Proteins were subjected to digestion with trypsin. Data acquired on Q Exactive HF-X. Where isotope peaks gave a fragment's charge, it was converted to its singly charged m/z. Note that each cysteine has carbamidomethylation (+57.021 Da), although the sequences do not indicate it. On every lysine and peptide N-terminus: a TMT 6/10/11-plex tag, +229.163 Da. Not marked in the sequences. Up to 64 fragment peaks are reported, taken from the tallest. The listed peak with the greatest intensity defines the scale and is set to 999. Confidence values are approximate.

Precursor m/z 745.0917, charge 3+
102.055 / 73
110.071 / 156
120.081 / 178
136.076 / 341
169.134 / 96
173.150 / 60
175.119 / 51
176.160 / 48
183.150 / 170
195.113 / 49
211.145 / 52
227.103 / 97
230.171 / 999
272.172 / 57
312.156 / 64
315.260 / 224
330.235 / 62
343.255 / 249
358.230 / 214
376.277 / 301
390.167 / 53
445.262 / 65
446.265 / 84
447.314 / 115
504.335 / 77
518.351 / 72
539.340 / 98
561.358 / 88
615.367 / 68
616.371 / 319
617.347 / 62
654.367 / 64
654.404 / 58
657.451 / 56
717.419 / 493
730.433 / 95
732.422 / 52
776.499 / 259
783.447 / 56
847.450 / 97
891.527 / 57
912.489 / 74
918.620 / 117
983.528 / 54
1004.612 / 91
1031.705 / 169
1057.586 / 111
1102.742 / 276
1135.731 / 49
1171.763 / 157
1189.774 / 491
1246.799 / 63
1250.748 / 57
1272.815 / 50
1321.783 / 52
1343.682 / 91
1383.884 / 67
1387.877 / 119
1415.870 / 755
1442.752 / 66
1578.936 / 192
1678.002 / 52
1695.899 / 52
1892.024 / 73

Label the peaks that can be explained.
y1 +R	175.119
y2 +P	272.172
y4 +FK	776.499
y5 +D	891.527
y5++	446.265
y6 +I	1004.612
y8 +FV	1250.748
y9 +A	1321.783
b1 +I	343.255
b4 +PVD	654.404
b5 +E	783.447
b6 +E	912.489
b7 +A	983.528
a1	315.260
imm E	102.055
imm F	120.081
intact tag	230.171

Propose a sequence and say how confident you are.
1. IPVDEEAFVIDFKPR: 99%

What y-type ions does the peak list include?
y1, y2, y4, y5, y6, y8 and y9.

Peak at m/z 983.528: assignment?
m/z 983.528, ion b7, the first 7 residues (IPVDEEA), charge 1+.